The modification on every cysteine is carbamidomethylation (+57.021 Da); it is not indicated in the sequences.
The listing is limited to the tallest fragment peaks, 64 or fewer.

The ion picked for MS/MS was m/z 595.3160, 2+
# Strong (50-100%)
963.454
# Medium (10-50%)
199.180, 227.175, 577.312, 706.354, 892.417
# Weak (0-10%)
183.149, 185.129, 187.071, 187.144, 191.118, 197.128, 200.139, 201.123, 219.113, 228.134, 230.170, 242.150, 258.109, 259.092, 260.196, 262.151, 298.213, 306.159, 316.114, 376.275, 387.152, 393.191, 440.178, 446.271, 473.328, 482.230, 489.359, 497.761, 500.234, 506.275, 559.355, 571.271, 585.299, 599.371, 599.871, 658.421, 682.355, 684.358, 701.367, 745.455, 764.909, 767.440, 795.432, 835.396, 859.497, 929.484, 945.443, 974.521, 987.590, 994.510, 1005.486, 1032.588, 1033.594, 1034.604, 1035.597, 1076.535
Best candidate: LLAGEEALMSR
Assignment confidence: 99%
Molecular formula: C50H88N14O17S
Error: +0.2 ppm
Cleavages seen: 9 of 10
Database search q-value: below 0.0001
Protein: Protein transport protein SEC31 (CTHT_0002660, G0RZE3)
Measured neutral mass: 1188.617 Da
Order not fixed by the main ion series: S10-R11
Explained peaks: [(262.151, "y_2"), (393.191, "y_3"), (506.275, "y_4"), (577.312, "y_5"), (706.354, "y_6"), (835.396, "y_7"), (892.417, "y_8"), (963.454, "y_9"), (482.230, "y_9^2+"), (1076.535, "y_10"), (227.175, "b_2"), (298.213, "b_3"), (684.358, "b_7"), (945.443, "y_9-H2O"), (199.180, "a_2"), (185.129, "int LA"), (187.071, "int GE"), (242.150, "int LAG"), (258.109, "int AGE"), (259.092, "int EE"), (316.114, "int GEE"), (387.152, "int AGEE")]

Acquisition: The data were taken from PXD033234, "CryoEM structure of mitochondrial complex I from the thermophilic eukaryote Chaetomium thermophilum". Source species: Thermochaetoides thermophila. Protein digestion was performed with trypsin. Acquired on Orbitrap Fusion Lumos with HCD.